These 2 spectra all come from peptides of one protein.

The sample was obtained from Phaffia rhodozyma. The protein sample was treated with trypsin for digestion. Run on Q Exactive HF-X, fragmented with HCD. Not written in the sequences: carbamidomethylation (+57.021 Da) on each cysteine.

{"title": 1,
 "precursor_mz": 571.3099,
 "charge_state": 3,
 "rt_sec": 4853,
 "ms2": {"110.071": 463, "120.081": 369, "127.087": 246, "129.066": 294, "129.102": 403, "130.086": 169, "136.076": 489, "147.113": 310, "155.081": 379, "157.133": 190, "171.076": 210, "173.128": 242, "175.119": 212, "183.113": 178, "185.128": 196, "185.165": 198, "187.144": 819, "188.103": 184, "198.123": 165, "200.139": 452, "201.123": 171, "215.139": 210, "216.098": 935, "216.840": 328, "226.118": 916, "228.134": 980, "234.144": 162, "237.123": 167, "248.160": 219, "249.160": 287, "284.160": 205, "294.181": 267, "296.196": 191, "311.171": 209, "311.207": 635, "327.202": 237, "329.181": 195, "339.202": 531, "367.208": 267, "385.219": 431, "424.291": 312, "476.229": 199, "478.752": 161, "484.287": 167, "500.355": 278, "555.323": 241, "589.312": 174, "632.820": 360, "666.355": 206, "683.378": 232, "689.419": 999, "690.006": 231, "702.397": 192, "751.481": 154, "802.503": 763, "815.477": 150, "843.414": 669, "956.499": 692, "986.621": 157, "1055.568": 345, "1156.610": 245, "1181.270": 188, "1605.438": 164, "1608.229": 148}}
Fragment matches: {"y1 +K": 147.113, "y2 +T": 248.160, "y3 +H": 385.219, "y4 +V": 484.287, "y5 +A": 555.323, "y6 +Q": 683.378, "y7 +C": 843.414, "y8 +I": 956.499, "y8^2": 478.752, "y9 +V": 1055.568, "y10 +T": 1156.610, "b2 +TN": 216.098, "b3 +L": 329.181, "y1-H2O": 129.102, "y1-NH3": 130.086, "y3-H2O": 367.208, "y6-NH3": 666.355, "b3-H2O": 311.171, "a2": 188.103, "immonium H": 110.071}
Putative peptide: TNLNLTVICQAVHTK, probability 99%

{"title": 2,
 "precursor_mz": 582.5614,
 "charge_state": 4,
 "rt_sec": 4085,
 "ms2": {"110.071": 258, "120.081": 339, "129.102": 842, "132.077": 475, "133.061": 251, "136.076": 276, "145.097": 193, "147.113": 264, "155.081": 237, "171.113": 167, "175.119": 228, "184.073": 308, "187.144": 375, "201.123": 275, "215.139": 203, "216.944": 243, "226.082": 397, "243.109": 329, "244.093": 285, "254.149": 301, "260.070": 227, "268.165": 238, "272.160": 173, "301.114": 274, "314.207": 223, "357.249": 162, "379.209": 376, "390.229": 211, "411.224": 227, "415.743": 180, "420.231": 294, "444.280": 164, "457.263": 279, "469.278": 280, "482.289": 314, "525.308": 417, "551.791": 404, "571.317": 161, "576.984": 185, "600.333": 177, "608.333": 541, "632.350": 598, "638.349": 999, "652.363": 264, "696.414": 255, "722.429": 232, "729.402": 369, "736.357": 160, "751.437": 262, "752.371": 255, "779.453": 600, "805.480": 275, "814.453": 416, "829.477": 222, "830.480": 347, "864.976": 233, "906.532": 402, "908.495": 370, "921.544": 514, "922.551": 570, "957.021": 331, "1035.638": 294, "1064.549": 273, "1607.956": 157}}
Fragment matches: {"y1 +R": 175.119, "y3 +FG": 379.209, "y9^2": 551.791, "y10^2 +L": 608.333, "y11^2 +K[+114.0429]": 729.402, "y13^2 +GL": 814.453, "y14^2 +T": 864.976, "y14^3": 576.984, "y15^2 +S": 908.495, "y16^2 +P": 957.021, "y16^3": 638.349, "b2 +NQ": 243.109, "b2-NH3": 226.082, "int TGL-H2O": 254.149, "int TGL": 272.160, "int LNIQ": 469.278, "immonium F": 120.081}
Putative peptide: NQTAPSTGLK[+114.0429]LNIQRPDFGR, probability 99%

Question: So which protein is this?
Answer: UspA (A0A0F7ST77).

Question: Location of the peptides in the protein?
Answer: NQTAPSTGLKLNIQRPDFGR (530-549), TNLNLTVICQAVHTK (653-667).

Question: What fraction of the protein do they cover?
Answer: The sequence coverage is 35 of 786 residues, equal to 4%.